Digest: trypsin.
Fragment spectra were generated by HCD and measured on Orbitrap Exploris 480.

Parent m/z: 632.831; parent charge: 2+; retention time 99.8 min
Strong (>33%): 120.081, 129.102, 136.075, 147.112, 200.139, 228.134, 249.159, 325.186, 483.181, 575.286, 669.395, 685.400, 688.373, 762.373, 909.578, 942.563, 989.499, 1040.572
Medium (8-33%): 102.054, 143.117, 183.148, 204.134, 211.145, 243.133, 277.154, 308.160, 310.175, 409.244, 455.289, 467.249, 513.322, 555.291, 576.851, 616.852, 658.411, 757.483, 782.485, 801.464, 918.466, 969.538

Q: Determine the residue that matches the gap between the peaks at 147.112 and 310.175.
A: The residue matching the gap of 163.063 is tyrosine (Y), residue mass 163.063.

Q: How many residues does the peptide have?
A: Peptide length = 11 residues.

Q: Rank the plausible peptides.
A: (pyro)-QGENAIFIVYK
Est. probability: 99%

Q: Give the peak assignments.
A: [(102.054, "Imm-E"), (120.081, "Imm-F"), (129.102, "y1-H2O"), (136.075, "Imm-Y"), (147.112, "y1"), (310.175, "y2"), (409.244, "y3"), (483.181, "b5"), (669.395, "y5"), (782.485, "y6")]

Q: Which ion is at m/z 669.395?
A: The ion observed at m/z 669.395 is y5. It represents the last 5 residues (FIVYK), charge 1+.

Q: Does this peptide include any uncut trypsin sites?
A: No.

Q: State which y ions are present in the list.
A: y1, y2, y3, y5 and y6.